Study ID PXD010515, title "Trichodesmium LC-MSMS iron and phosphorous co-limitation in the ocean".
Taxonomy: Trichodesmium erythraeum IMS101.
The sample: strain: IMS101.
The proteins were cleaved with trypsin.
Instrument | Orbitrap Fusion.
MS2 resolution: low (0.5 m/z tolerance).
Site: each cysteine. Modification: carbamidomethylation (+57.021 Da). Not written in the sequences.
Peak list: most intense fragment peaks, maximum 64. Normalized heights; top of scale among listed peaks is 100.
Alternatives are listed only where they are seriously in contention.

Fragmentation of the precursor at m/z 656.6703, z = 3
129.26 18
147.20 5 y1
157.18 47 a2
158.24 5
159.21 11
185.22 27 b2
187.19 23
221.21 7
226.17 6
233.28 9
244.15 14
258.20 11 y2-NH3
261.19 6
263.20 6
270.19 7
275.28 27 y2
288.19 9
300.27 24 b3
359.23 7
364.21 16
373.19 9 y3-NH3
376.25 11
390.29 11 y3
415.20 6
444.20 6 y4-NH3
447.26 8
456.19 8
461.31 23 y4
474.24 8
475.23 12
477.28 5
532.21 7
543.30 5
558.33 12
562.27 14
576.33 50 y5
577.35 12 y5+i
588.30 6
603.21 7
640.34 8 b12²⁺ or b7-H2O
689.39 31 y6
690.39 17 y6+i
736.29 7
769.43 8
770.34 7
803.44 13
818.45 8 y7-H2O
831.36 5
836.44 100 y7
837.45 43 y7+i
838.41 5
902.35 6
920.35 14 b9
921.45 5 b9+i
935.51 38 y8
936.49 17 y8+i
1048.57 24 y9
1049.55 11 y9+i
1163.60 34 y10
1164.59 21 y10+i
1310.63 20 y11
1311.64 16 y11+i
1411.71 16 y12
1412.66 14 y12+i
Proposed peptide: LADAGETFDLVFIDADKK, 99%
Molecular formula: C89H138N20O30 | Monoisotopic mass: 1966.9888 Da | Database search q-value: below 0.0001 | Protein: Caffeoyl-CoA O-methyltransferase (Tery_2976, Q110E0) | Residues: 183-200 | Organism: Trichodesmium erythraeum | Stretches of unproven order: L1-A2, A4-E6